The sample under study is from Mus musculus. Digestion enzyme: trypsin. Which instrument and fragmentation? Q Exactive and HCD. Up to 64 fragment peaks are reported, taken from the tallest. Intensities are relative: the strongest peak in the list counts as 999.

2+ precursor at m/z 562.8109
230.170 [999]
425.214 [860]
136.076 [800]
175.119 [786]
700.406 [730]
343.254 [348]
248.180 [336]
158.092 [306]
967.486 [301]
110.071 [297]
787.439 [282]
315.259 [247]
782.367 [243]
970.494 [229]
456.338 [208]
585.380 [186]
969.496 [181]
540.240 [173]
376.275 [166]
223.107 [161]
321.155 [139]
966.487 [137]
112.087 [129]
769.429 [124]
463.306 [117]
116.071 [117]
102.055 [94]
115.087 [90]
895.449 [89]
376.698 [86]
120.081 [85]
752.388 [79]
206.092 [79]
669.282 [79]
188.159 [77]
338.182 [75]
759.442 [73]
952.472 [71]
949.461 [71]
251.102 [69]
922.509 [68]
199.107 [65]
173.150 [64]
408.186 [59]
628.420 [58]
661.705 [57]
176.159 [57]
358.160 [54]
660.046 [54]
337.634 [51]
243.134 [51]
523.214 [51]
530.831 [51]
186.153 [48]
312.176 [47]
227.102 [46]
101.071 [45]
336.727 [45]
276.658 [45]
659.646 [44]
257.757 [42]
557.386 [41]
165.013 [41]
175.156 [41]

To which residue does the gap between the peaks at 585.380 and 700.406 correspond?
The difference is 115.026, which corresponds to aspartate (D), residue mass 115.027.

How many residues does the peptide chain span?
The peptide has 7 residues.

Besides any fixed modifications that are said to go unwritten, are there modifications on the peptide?
Yep: a TMT 6/10/11-plex tag on the N-terminus.

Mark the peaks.
102.055 -> Imm-E; 112.087 -> Imm-R-17; 136.076 -> Imm-Y; 158.092 -> y1-17; 175.119 -> y1; 223.107 -> int SY-28; 230.170 -> cleaved tag; 243.134 -> int LE; 251.102 -> int SY; 315.259 -> a1; 321.155 -> y2-17; 338.182 -> y2; 343.254 -> b1; 358.160 -> int LED; 408.186 -> y3-17; 425.214 -> y3; 456.338 -> b2; 523.214 -> y4-17; 540.240 -> y4; 557.386 -> a3; 585.380 -> b3; 669.282 -> y5; 700.406 -> b4; 759.442 -> a5; 769.429 -> b5-18; 782.367 -> y6; 787.439 -> b5

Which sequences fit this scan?
(tmt)-ILEDSYR - 0.99

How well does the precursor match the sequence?
Calculation gives m/z 562.8111, hence an error of -0.3 ppm.